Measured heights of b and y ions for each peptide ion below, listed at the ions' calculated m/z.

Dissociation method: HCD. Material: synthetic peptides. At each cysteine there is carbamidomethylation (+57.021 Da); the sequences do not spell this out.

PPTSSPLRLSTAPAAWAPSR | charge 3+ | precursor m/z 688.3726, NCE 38
175.119 : 20 "y(1)" / 195.113 : 8 "b(2)" / 296.160 : 1 "b(3)" / 359.204 : 24 "y(3)" / 428.227 : 6 "y(8)++" / 430.241 : 21 "y(4)" / 604.835 : 5 "b(12)++" / 616.320 : 28 "y(5)" /
653.362 : 2 "b(13)++" / 687.357 : 21 "y(6)" / 688.880 : 2 "b(14)++" / 692.378 : 1 "y(13)++" / 724.399 : 2 "b(15)++" / 758.394 : 18 "y(7)" / 797.447 : 22 "y(15)++" / 840.963 : 14 "y(16)++" /
855.447 : 42 "y(8)" / 884.479 : 50 "y(17)++" / 926.484 : 18 "y(9)" / 935.003 : 69 "y(18)++" / 983.529 : 100 "y(19)++" / 1027.532 : 8 "y(10)" / 1114.564 : 16 "y(11)" / 1208.663 : 2 "b(12)" /
1227.648 : 10 "y(12)"

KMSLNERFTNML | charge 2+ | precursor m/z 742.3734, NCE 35
132.102 : 16 "y(1)" / 260.143 : 11 "b(2)" / 263.142 : 13 "y(2)" / 569.290 : 5 "y(9)++" / 611.306 : 32 "b(10)++" / 676.826 : 11 "b(11)++" / 781.403 : 15 "y(6)" / 910.445 : 13 "y(7)" /
1024.488 : 38 "y(8)" / 1137.572 : 17 "y(9)" / 1224.604 : 100 "y(10)" / 1355.645 : 42 "y(11)"

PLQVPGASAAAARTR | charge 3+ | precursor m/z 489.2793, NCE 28
175.119 : 1 "y(1)" / 211.144 : 10 "b(2)" / 276.167 : 1 "y(2)" / 323.193 : 1 "y(6)++" / 339.203 : 22 "b(3)" / 402.228 : 1 "y(8)++" / 437.746 : 1 "y(9)++" / 438.271 : 8 "b(4)" /
466.257 : 2 "y(10)++" / 503.305 : 1 "y(4)" / 514.783 : 100 "y(11)++" / 535.324 : 1 "b(5)" / 564.318 : 29 "y(12)++" / 574.342 : 1 "y(5)" / 592.345 : 1 "b(6)" / 628.347 : 61 "y(13)++" /
645.379 : 1 "y(6)" / 684.889 : 19 "y(14)++" / 716.416 : 1 "y(7)" / 803.448 : 1 "y(8)" / 931.507 : 1 "y(10)" / 1028.560 : 1 "y(11)"

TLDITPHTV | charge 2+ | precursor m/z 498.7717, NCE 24
118.086 : 1 "y(1)" / 215.139 : 40 "b(2)" / 219.134 : 1 "y(2)" / 330.166 : 23 "b(3)" / 356.193 : 6 "y(3)" / 440.232 : 2 "b(8)++" / 443.250 : 3 "b(4)" / 448.248 : 3 "y(8)++" /
453.246 : 21 "y(4)" / 544.298 : 2 "b(5)" / 554.293 : 17 "y(5)" / 667.377 : 12 "y(6)" / 778.409 : 1 "b(7)" / 782.404 : 100 "y(7)" / 895.488 : 3 "y(8)"

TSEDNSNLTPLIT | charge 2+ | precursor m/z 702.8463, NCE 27
120.066 : 12 "y(1)" / 189.087 : 12 "b(2)" / 233.150 : 58 "y(2)" / 433.157 : 5 "b(4)" / 443.286 : 100 "y(4)" / 544.334 : 25 "y(5)" / 748.274 : 12 "b(7)" / 861.358 : 35 "b(8)" /
962.406 : 60 "b(9)" / 1059.459 : 10 "b(10)" / 1172.543 : 68 "b(11)"

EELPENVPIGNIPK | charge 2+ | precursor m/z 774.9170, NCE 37
147.113 : 9 "y(1)" / 244.166 : 71 "y(2)" / 259.092 : 92 "b(2)" / 357.250 : 8 "y(3)" / 369.729 : 2 "y(7)++" / 372.177 : 4 "b(3)" / 469.229 : 1 "b(4)" / 471.293 : 3 "y(4)" /
528.314 : 20 "y(5)" / 589.332 : 5 "y(11)++" / 598.272 : 1 "b(5)" / 641.398 : 4 "y(6)" / 645.874 : 1 "y(12)++" / 712.315 : 1 "b(6)" / 738.451 : 100 "y(7)" / 811.383 : 1 "b(7)" /
837.519 : 8 "y(8)" / 951.562 : 11 "y(9)" / 1080.605 : 7 "y(10)" / 1177.658 : 16 "y(11)" / 1290.742 : 1 "y(12)"